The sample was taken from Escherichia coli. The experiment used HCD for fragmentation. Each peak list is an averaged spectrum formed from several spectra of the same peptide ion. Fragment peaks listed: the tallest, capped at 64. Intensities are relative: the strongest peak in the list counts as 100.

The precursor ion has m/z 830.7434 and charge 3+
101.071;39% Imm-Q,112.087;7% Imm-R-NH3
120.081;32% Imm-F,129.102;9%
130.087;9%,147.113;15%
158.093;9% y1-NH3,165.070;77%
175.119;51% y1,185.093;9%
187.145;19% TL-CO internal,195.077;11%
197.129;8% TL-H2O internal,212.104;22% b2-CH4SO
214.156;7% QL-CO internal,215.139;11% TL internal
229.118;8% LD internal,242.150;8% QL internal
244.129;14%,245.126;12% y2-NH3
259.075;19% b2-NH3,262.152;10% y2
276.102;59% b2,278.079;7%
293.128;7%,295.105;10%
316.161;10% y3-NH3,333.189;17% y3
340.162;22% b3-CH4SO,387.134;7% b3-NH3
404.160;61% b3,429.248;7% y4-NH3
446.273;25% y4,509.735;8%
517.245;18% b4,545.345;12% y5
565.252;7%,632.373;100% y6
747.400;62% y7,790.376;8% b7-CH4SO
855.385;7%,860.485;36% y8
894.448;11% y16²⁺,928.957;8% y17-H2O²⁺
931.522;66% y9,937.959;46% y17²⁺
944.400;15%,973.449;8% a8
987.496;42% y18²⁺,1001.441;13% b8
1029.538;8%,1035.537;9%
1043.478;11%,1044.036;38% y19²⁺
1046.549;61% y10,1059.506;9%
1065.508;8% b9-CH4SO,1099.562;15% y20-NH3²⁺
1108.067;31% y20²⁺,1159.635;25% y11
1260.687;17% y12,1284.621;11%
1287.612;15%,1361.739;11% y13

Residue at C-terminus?
Arginine, symbol R.

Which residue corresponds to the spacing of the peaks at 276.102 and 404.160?
For a gap of 128.058, the match is glutamine (Q), with residue mass 128.059.

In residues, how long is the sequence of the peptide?
22 amino acid residues.

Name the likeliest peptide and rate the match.
M[+15.9949]QQLVSEFQTTLDALDSVIASR and a sodium ion in place of a proton (+21.982 Da), position not fixed by the fragments
Reliability: 0.99
Close rivals: -

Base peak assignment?
What appears at m/z 632.373 is y6, namely the last 6 residues (SVIASR), charge 1+.

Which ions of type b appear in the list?
b2, b3, b4 and b8.

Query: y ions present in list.
y1, y2, y3, y4, y5, y6, y7, y8, y9, y10, y11, y12, y13, y16, y17, y18, y19 and y20.